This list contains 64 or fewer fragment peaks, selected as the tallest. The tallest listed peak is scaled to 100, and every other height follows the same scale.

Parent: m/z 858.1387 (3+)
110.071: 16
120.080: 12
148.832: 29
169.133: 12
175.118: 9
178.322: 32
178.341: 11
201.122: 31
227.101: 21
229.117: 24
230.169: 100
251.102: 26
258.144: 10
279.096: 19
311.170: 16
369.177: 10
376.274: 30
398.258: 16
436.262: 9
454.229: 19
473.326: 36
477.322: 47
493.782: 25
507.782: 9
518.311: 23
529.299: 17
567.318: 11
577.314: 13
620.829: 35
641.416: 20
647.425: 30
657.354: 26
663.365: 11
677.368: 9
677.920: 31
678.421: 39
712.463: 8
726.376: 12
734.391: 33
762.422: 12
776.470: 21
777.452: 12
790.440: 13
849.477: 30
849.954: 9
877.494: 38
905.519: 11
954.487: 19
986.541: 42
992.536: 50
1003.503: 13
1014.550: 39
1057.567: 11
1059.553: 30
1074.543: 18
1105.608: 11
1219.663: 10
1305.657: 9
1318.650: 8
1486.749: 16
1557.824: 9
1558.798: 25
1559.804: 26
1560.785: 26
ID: DYIQK[TMT6plex]HPELNISEEGITK[TMT6plex] [99%]
PTMs: a TMT 6/10/11-plex tag on K5 and a TMT 6/10/11-plex tag on K18
Monoisotopic mass: 2571.3950 Da
Precursor mass error: -0.3 ppm
Intensity explained: 41%
Bonds covered: 12 of 17
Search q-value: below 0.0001
Taxon: Homo sapiens
Precursor neutral mass: 2571.394 Da
Residues the ladder does not order: D1-Y2, I3-K5, P7-E8, G15-I16
Ion assignments: [(376.27, "y1"), (477.32, "y2"), (647.43, "y4"), (776.47, "y5"), (905.52, "y6"), (992.54, "y7"), (1105.61, "y8"), (1219.66, "y9"), (279.10, "b2"), (877.49, "b5"), (1014.55, "b6"), (507.78, "b6(2+)"), (620.83, "b8(2+)"), (677.37, "b9(2+)"), (734.39, "b10(2+)"), (954.49, "b14-H2O(2+)"), (251.10, "a2"), (454.23, "internal-PELN"), (110.07, "immonium H"), (230.17, "tag ion")]

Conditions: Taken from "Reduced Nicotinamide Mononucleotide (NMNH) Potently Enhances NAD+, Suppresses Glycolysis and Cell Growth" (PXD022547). The sample derives from Homo sapiens. Recorded for this sample: material: cultured cells. The digestion used trypsin. Setup: Orbitrap Fusion Lumos, HCD.